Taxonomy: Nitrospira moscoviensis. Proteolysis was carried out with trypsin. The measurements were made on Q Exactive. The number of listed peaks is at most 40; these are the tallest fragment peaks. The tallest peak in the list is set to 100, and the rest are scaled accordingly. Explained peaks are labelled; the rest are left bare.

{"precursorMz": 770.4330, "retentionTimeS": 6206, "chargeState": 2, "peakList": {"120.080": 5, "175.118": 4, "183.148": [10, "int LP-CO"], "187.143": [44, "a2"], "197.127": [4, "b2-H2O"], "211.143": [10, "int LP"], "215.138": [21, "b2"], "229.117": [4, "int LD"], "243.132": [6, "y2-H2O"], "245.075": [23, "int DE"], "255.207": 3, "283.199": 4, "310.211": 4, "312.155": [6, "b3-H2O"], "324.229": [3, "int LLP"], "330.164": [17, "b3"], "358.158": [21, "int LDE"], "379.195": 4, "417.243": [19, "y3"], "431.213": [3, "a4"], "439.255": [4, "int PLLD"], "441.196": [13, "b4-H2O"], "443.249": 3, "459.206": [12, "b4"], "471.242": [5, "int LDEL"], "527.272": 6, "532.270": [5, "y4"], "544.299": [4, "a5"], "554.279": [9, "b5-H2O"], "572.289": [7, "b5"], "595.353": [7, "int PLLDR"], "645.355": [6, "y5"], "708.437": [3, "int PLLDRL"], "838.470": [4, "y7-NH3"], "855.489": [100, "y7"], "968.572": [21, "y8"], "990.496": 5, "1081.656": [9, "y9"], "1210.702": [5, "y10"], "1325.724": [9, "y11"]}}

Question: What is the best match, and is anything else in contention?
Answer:
#1 TLDELLPLLDRLE (0.99)

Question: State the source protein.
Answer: Haloacid dehalogenase, subfamily IA (NITMOv2_2468, A0A0K2GD49), residues 228 to 240.

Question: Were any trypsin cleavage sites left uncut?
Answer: The number of missed sites is 1: after R11.

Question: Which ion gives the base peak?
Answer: The m/z 855.489 peak is y7, meaning the last 7 residues (PLLDRLE), charge 1+.

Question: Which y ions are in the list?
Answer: y3, y4, y5, y7, y8, y9, y10 and y11.